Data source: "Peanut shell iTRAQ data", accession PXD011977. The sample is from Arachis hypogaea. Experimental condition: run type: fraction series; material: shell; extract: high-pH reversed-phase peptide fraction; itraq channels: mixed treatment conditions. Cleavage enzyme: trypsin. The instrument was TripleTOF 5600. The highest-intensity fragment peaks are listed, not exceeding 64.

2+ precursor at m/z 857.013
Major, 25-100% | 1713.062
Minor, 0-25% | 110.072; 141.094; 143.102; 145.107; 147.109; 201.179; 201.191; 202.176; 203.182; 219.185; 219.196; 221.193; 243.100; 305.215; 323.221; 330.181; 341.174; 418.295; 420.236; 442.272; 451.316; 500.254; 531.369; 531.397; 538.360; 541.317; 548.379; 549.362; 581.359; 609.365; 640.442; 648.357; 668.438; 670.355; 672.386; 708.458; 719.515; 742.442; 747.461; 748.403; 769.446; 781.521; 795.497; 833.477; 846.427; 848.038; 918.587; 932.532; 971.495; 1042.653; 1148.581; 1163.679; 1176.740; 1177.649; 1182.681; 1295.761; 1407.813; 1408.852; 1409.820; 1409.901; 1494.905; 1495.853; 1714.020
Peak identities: y_1 (451.316); y_2 (538.360); y_3 (609.365); y_4 (708.458); y_5 (795.497); y_6 (932.532); y_8 (1182.681); y_9 (1295.761); b_1 (418.295); b_2 (531.369); b_3 (668.438); b_4 (781.521); b_5 (918.587); a_3 (640.442); precursor-H2O^2+ (848.038); precursor (1713.062); imm. H (110.072); tag ion (305.215)
Suggested sequence: (itraq8)-LLHLHSVASK(itraq8) (prob. 99%)
Modifications: an iTRAQ 8-plex tag on the N-terminus and an iTRAQ 8-plex tag on K10 | Explained intensity: 45% | Cleavages seen: 9 of 9 | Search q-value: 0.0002 | Observed mass: 1712.011 Da